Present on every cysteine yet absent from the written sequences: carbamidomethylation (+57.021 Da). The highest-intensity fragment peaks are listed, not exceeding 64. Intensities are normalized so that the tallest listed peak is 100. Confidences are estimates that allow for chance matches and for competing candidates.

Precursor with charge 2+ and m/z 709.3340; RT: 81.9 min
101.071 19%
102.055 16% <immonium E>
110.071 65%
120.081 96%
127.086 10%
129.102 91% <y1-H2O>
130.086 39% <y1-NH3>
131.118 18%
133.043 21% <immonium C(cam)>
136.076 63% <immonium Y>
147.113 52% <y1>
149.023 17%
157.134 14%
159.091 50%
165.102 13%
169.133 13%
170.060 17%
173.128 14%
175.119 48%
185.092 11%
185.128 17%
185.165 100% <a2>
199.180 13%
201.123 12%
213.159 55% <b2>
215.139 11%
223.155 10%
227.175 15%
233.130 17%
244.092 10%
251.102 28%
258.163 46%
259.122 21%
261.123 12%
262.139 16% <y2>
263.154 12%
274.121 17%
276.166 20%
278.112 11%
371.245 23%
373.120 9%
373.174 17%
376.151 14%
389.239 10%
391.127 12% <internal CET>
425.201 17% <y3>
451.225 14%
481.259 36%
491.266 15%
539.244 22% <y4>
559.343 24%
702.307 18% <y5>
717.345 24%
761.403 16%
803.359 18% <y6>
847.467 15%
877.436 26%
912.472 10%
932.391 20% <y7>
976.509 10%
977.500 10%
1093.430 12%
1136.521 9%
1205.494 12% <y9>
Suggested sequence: LVLCETYNYDK
Probability correct: 0.99
Modified residues: only the fixed ones | Calculated monoisotopic mass: 1416.6595 Da | Precursor error: -4.3 ppm | Share of listed intensity explained: 37% | Backbone bonds with an ion: 8 of 10 | Organism: Schistosoma mansoni | Precursor neutral mass: 1416.653 Da

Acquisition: The origin of the sample is Schistosoma mansoni. Enzymatic digestion was performed using trypsin.